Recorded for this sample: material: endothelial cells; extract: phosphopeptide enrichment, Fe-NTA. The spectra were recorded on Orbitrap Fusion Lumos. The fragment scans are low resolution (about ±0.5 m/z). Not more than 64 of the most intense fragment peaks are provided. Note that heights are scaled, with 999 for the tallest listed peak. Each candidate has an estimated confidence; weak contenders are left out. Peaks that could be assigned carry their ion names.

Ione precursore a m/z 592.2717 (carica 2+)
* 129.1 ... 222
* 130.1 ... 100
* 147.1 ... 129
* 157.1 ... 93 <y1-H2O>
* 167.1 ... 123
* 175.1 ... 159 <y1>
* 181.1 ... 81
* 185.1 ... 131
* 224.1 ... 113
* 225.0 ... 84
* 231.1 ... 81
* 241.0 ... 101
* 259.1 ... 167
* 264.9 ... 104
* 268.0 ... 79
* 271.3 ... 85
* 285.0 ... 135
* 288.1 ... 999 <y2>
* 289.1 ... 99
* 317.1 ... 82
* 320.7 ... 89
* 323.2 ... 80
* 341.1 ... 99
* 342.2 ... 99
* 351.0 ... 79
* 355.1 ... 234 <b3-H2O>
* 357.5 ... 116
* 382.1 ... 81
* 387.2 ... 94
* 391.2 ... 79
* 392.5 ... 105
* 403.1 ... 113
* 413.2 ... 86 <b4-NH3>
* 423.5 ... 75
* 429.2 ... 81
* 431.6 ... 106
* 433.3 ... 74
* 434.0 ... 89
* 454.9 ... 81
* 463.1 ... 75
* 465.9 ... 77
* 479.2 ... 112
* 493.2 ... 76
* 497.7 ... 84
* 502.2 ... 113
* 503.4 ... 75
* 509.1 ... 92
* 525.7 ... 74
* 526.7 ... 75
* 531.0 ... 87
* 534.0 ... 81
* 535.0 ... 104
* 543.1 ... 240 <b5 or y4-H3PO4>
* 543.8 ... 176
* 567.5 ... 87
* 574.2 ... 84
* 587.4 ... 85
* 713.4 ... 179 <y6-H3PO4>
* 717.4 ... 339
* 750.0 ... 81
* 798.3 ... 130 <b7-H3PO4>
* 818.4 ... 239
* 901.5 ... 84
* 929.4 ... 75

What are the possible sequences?
M[+15.9949]PQGLWS[+79.9663]IR (confidence 99%)

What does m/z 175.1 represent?
m/z 175.1 represents y1, namely the last residue (R), charge 1+.

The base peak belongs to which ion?
Assignment for m/z 288.1: y2, i.e. the last 2 residues (IR), charge 1+.

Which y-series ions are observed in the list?
y1 and y2.